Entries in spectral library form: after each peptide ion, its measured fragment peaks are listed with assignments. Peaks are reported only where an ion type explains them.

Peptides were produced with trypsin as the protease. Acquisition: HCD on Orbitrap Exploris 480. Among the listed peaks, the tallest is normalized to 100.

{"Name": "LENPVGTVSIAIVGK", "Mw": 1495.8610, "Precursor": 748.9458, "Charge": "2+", "mz": [129.103, 147.114, 201.125, 204.135, 215.141, 243.135, 303.205, 311.172, 357.180, 561.848, 570.857, 627.869, 687.439, 786.510, 887.562, 944.579, 1043.659, 1140.710], "intensity": [68, 14, 19, 18, 35, 57, 26, 18, 28, 15, 46, 14, 28, 23, 19, 100, 25, 52], "label": ["y1-H2O", "y1", "TV internal", "y2", "a2", "b2", "y3", "NPV internal", "b3", "y12-H2O²⁺", "y12²⁺", "y13²⁺", "y7", "y8", "y9", "y10", "y11", "y12"]}
Confidence in the match: confident